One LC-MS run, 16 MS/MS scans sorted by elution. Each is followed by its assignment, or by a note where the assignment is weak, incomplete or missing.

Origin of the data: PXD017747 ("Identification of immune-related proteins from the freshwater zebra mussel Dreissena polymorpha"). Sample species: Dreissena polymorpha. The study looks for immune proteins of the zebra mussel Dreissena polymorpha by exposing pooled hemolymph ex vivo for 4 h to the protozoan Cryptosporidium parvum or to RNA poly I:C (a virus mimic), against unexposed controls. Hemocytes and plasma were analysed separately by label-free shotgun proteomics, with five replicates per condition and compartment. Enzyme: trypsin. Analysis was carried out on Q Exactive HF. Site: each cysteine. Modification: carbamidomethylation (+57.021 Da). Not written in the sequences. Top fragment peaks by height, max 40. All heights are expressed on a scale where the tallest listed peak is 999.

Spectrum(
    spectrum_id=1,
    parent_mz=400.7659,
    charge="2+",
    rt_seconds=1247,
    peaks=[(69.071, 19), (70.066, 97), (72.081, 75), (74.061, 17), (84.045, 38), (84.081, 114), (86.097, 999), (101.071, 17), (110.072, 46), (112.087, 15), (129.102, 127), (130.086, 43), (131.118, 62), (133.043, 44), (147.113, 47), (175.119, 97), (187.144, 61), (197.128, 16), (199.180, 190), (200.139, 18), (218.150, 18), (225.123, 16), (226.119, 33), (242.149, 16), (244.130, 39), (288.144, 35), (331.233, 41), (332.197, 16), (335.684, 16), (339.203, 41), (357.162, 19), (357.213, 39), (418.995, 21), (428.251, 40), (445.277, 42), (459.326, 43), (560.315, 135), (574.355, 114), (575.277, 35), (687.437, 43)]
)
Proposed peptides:
1. IIDKLAK (0.95)
Taxon: Dreissena polymorpha
Fragment ions: K-17 immonium at 84.081 | L/I immonium at 86.097 | y1-18 at 129.102 | y1-17 at 130.086 | y1 at 147.113 | a2 at 199.180 | y2-18 at 200.139 | y2 at 218.150 | internal-DK at 244.130 | y3 at 331.233 | internal-IDK at 357.213 | internal-DKLA at 428.251 | y4 at 459.326 | y5 at 574.355 | y6 at 687.437

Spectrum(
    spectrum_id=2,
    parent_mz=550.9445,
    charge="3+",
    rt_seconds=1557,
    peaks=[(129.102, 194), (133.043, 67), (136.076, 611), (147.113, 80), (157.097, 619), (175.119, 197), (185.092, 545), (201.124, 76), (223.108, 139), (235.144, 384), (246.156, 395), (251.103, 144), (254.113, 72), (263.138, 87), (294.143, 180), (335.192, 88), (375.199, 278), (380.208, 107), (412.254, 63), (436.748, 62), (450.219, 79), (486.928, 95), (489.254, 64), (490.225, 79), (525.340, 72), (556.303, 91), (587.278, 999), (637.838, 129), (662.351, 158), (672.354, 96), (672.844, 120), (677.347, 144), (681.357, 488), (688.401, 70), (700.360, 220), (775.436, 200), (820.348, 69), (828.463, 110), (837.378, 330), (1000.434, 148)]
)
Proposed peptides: not identified

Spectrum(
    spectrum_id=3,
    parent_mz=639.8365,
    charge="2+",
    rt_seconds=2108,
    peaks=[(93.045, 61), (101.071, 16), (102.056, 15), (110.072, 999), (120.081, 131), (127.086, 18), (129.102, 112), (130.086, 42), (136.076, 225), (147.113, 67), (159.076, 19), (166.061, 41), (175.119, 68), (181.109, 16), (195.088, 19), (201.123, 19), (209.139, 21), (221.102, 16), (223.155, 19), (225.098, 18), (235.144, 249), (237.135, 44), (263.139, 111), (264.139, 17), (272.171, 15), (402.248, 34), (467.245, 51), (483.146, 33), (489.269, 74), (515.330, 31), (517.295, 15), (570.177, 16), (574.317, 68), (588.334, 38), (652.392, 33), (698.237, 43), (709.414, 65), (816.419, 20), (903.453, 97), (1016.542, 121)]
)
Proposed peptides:
1. YVLSNQGPSSVK (0.90)
Taxon: Dreissena polymorpha
Fragment ions: Q immonium at 101.071 | y1-18 at 129.102 | y1-17 at 130.086 | Y immonium at 136.076 | y1 at 147.113 | a2 at 235.144 | b2 at 263.139 | y5 at 517.295 | y6 at 574.317 | y8 at 816.419 | y9 at 903.453 | y10 at 1016.542

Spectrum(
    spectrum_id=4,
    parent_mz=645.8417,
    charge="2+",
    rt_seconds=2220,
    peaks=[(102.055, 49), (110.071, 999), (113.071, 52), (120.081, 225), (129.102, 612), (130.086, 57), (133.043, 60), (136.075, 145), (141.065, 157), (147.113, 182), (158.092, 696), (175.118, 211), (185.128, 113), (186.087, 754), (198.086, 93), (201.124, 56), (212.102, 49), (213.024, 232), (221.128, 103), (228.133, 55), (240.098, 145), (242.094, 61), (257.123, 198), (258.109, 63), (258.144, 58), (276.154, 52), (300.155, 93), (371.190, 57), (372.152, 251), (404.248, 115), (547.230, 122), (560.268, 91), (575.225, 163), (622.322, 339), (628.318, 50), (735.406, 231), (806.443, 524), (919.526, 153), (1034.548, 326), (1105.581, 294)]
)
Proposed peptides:
1. NAADIAISMKEK (0.99)
Taxon: Dreissena polymorpha
Fragment ions: E immonium at 102.055 | y1-18 at 129.102 | y1-17 at 130.086 | y1 at 147.113 | a2 at 158.092 | internal-IA at 185.128 | b2 at 186.087 | internal-IS at 201.124 | b3-17 at 240.098 | b3 at 257.123 | internal-AAD at 258.109 | y2-18 at 258.144 | y2 at 276.154 | internal-ADI at 300.155 | internal-AADI at 371.190 | b4 at 372.152 | y3 at 404.248 | y5 at 622.322 | y6 at 735.406 | y7 at 806.443 | y8 at 919.526 | y9 at 1034.548 | y10 at 1105.581

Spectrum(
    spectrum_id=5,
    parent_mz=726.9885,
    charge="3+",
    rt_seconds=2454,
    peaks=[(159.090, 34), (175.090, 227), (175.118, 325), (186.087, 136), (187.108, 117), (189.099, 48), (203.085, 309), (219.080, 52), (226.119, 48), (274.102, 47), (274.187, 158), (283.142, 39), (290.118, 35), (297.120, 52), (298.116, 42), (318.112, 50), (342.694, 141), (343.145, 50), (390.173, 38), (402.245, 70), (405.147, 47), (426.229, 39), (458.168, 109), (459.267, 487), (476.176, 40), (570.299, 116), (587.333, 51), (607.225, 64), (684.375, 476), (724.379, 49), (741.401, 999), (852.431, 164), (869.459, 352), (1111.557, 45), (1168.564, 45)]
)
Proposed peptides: unknown
Several fragments fit a peptide of similar m/z: MAMSADMAGGSGGGQQGPQGQVR [z=3] - y1 at 175.118 | b2 at 203.085 | y2 at 274.187 | y3 at 402.245 | y4 at 459.267 | b6 at 607.225 | y6 at 684.375 | y7 at 741.401 | y8 at 869.459 | y11 at 1111.557

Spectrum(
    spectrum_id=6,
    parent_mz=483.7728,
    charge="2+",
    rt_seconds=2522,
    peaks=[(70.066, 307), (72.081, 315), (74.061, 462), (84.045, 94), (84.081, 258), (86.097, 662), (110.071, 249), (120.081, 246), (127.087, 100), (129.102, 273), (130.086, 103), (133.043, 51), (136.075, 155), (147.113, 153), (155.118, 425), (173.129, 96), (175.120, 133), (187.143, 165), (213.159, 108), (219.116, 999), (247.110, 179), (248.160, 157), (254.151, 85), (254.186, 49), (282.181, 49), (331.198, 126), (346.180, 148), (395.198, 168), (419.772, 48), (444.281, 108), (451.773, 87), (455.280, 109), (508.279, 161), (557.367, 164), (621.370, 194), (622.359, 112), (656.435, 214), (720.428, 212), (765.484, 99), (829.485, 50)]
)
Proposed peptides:
1. MLTILM(+15.99)TK (0.85)
Taxon: Dreissena polymorpha
Fragment ions: T immonium at 74.061 | K-17 immonium at 84.081 | L/I immonium at 86.097 | y1-18 at 129.102 | y1-17 at 130.086 | y1 at 147.113 | y2 at 248.160 | y3-64 at 331.198 | b3 at 346.180 | y3 at 395.198 | y4-64 at 444.281 | precursor-64^2 at 451.773 | y4 at 508.279 | y5-64 at 557.367 | y5 at 621.370

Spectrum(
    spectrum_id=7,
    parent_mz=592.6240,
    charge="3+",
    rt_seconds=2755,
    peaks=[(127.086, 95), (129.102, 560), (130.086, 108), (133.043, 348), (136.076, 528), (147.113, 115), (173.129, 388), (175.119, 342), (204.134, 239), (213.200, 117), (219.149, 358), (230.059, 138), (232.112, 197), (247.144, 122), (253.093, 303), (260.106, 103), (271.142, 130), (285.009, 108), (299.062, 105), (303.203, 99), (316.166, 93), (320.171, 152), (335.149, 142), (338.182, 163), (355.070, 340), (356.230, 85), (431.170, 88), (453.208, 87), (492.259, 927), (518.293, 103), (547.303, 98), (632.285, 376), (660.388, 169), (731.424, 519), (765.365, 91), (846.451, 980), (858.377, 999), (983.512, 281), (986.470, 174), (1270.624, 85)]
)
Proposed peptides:
1. VFCVGNIKPEPAECR (0.99)
Taxon: Dreissena polymorpha
Fragment ions: C(cam) immonium at 133.043 | y1 at 175.119 | a2 at 219.149 | b2 at 247.144 | internal-VGN at 271.142 | y2 at 335.149 | internal-NIK at 356.230 | internal-CVGN at 431.170 | y5 at 632.285 | y13^2 at 765.365 | y7 at 858.377 | y8 at 986.470 | y11 at 1270.624

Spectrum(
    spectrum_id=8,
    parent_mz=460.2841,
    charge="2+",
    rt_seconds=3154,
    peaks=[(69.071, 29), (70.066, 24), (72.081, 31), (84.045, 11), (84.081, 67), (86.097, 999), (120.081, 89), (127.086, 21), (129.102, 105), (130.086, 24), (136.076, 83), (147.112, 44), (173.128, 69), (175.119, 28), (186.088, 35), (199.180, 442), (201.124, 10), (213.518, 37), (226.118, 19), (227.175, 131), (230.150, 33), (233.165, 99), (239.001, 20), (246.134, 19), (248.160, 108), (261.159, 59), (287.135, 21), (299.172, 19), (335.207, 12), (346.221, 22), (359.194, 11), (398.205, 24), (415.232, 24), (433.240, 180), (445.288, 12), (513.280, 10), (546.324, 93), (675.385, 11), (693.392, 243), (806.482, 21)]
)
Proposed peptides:
1. IIFIGQTK (0.80)
2. LIFIGQTK (0.15)
Fragment ions (top candidate): Q-17 immonium at 84.045 | K-17 immonium at 84.081 | L/I immonium at 86.097 | F immonium at 120.081 | y1-18 at 129.102 | y1-17 at 130.086 | y1 at 147.112 | internal-GQ at 186.088 | a2 at 199.180 | b2 at 227.175 | y2-18 at 230.150 | internal-IF-28 at 233.165 | y2 at 248.160 | internal-IF at 261.159 | internal-GQT at 287.135 | internal-IGQ at 299.172 | y3-17 at 359.194 | y4-18 at 415.232 | y4 at 433.240 | y5 at 546.324 | y6-18 at 675.385 | y6 at 693.392 | y7 at 806.482

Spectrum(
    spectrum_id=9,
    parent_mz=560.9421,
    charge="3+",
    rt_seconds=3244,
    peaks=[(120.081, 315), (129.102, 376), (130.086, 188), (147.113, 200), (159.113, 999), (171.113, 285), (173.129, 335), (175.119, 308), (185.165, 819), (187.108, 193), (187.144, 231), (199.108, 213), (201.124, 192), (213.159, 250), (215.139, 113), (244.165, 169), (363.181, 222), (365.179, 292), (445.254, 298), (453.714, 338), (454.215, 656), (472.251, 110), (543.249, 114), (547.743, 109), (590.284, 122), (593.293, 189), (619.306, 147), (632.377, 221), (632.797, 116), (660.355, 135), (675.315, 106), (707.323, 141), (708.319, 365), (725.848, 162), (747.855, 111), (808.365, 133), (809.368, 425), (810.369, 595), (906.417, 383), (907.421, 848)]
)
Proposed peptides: no peptide assigned

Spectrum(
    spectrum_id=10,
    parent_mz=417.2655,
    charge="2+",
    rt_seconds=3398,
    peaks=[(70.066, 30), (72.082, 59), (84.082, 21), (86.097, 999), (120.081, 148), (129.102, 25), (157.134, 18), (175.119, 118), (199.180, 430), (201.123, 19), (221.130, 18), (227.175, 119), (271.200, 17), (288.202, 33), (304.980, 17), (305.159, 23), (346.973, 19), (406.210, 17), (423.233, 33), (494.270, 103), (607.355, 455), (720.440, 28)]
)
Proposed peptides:
1. IILATFR (0.90)
Taxon: Dreissena polymorpha
Fragment ions: L/I immonium at 86.097 | F immonium at 120.081 | y1 at 175.119 | a2 at 199.180 | b2 at 227.175 | y2-17 at 305.159 | y3-17 at 406.210 | y3 at 423.233 | y4 at 494.270 | y5 at 607.355 | y6 at 720.440

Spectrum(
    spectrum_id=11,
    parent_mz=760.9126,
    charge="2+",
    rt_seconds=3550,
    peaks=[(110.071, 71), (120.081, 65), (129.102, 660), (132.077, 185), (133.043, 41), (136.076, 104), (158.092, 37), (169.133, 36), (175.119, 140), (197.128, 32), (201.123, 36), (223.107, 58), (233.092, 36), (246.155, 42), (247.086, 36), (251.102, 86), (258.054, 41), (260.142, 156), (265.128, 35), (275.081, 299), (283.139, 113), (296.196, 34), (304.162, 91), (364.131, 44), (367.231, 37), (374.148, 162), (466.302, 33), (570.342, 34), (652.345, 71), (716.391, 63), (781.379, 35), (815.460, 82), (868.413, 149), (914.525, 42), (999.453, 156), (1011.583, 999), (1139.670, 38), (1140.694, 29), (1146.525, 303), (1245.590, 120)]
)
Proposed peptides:
1. YSMKPVVAVLEER (0.99)
Taxon: Dreissena polymorpha
Fragment ions: Y immonium at 136.076 | y1-17 at 158.092 | y1 at 175.119 | a2 at 223.107 | b2-18 at 233.092 | b2 at 251.102 | internal-PVV at 296.196 | y2 at 304.162 | b3-18 at 364.131 | internal-PVVA at 367.231 | internal-PVVAV at 466.302 | y10^2 at 570.342 | y6 at 716.391 | y7 at 815.460 | y8 at 914.525 | y9 at 1011.583 | y10 at 1139.670

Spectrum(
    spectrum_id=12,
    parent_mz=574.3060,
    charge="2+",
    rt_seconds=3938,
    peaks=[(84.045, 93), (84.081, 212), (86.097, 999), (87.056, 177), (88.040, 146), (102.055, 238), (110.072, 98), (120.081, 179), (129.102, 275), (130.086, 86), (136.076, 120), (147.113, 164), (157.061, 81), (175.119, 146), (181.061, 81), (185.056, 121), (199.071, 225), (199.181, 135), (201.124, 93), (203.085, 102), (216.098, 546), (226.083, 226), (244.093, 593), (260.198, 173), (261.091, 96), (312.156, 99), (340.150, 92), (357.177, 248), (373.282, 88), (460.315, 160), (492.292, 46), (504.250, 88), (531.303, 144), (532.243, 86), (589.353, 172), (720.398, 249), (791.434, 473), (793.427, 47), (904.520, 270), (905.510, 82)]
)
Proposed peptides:
1. NELAIESMLK (0.85)
Taxon: Dreissena polymorpha
Fragment ions: E-18 immonium at 84.045 | K-17 immonium at 84.081 | L/I immonium at 86.097 | a1 at 87.056 | E immonium at 102.055 | y1-18 at 129.102 | y1-17 at 130.086 | y1 at 147.113 | a2 at 216.098 | b2-18 at 226.083 | b2 at 244.093 | y2 at 260.198 | b3-17 at 340.150 | b3 at 357.177 | y6 at 720.398 | y7 at 791.434 | y8 at 904.520

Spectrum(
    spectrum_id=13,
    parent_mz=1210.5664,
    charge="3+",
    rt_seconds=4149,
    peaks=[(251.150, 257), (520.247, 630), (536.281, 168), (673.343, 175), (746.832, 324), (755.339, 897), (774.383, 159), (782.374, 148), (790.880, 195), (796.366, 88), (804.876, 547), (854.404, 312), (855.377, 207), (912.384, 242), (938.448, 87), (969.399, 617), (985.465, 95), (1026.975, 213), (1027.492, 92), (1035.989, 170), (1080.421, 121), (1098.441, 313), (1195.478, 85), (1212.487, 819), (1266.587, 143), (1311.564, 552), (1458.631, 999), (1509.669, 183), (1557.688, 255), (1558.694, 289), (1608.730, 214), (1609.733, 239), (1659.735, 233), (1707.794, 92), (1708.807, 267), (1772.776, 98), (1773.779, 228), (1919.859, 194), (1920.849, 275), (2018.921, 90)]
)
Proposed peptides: unknown

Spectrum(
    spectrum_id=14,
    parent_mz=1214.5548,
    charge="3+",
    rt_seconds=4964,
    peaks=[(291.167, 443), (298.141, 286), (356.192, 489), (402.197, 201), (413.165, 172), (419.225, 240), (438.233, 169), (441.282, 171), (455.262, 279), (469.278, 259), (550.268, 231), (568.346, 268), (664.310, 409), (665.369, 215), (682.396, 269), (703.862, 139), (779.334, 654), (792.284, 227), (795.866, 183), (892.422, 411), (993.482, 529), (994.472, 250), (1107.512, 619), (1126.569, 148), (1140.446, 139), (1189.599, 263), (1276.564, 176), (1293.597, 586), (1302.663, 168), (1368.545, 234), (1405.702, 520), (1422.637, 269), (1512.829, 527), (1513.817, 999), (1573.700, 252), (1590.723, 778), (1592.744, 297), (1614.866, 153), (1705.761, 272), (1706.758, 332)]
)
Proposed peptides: unassigned

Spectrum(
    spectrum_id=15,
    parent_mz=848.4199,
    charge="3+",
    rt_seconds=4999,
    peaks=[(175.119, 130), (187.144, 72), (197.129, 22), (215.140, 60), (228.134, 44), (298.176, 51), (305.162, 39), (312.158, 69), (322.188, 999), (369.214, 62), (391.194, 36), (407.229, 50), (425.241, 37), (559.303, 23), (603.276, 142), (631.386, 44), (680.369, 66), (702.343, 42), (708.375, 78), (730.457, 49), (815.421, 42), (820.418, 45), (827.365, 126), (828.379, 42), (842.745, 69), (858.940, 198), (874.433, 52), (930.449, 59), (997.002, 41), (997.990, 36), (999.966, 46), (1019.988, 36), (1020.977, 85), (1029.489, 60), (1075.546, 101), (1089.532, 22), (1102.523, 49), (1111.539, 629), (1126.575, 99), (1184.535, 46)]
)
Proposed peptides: unassigned

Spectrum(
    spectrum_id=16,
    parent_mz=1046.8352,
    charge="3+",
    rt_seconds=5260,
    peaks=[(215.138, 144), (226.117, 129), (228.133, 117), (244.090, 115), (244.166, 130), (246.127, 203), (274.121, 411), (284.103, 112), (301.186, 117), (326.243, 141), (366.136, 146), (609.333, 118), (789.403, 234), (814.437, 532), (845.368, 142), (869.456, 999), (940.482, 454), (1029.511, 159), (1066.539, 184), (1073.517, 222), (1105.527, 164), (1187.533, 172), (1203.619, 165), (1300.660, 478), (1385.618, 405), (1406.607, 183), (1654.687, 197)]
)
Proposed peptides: unassigned